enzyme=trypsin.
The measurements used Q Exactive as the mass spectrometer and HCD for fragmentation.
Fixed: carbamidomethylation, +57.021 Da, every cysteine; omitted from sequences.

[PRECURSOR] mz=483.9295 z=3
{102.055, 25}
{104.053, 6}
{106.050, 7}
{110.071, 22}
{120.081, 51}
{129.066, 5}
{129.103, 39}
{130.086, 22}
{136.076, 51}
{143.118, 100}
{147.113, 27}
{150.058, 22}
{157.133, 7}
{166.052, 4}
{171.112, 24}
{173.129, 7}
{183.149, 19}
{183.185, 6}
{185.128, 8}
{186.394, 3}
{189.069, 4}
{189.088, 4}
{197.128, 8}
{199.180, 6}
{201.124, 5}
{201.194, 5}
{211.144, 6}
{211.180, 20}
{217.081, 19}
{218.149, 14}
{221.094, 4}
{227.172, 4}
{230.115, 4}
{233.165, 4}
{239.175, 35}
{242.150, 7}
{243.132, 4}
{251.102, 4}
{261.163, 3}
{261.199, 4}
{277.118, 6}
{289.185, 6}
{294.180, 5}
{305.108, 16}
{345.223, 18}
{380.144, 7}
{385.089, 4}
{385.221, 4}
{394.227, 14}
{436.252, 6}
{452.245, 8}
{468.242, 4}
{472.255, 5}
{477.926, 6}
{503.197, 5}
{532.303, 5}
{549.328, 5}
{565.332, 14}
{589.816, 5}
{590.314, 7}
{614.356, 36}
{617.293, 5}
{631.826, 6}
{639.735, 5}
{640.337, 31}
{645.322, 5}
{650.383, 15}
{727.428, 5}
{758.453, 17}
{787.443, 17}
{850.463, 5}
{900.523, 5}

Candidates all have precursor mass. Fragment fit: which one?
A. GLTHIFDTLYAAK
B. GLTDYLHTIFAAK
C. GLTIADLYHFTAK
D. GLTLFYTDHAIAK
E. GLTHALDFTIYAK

Final answer: B, GLTDYLHTIFAAK. Compare the matched b and y ions: 8 for A, 12 for B, 5 for C, 6 for D and 5 for E.

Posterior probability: 99%
Explained peaks:
110.071  imm(H)
120.081  imm(F)
129.103  y1-H2O
130.086  y1-NH3
136.076  imm(Y)
143.118  a2
147.113  y1
171.112  b2
189.088  internal TD-CO
201.124  y2-NH3
217.081  internal TD
218.149  y2
289.185  y3
380.144  internal TDY
385.221  y7-H2O^2
394.227  y7^2
436.252  y4
477.926  precursor-H2O^3
532.303  y9^2
589.816  y10^2
590.314  y10^2 isotope
631.826  y11-NH3^2
640.337  y11^2
645.322  b6-H2O
650.383  y6
787.443  y7
900.523  y8